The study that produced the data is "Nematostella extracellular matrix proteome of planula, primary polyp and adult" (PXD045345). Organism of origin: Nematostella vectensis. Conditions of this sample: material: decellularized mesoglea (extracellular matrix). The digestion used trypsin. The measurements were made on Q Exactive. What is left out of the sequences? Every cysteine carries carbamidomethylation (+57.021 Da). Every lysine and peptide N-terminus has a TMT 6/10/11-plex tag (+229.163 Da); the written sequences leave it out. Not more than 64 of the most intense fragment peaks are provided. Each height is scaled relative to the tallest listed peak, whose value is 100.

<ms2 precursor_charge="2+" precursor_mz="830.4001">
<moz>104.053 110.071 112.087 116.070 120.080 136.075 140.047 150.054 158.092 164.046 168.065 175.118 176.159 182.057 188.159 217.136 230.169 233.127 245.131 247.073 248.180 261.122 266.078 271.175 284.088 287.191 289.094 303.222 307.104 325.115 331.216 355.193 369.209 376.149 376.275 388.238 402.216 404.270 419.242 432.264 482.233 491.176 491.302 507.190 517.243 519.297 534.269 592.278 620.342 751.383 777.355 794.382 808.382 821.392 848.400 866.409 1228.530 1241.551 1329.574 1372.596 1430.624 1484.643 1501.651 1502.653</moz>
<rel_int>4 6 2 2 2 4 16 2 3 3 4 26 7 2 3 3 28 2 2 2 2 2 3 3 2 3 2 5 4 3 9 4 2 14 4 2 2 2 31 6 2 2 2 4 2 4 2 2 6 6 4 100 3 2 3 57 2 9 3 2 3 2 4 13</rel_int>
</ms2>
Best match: TTSTMDPYDMIR (99%)
Explained intensity: 78%
Source protein: MAP/microtubule affinity-regulating kinase 3 (NEMVEDRAFT_v1g139527, A7SZV3)
Species: Nematostella vectensis
Observed mass: 1658.786 Da
Residues whose order the peaks leave open: P7-Y8
Labelled peaks:
imm(M): 104.053
imm(R-NH3): 112.087
imm(Y): 136.075
y1-NH3: 158.092
y1: 175.118
internal MI-CO: 217.136
intact tag: 230.169
internal PY-CO: 233.127
internal MI: 245.131
internal MD: 247.073
internal PY: 261.122
y2-NH3: 271.175
a1: 303.222
b1: 331.216
internal DPY: 376.149
y3-NH3: 402.216
a2: 404.270
y3: 419.242
b2: 432.264
internal DPYD: 491.176
a3: 491.302
internal MDPY: 507.190
y4-NH3: 517.243
b3: 519.297
y4: 534.269
b4: 620.342
b5: 751.383
y6-NH3: 777.355
y6: 794.382
p-H2O²⁺: 821.392
b6-H2O: 848.400
b6: 866.409
y10: 1228.530
b9: 1241.551
y11: 1329.574
b10: 1372.596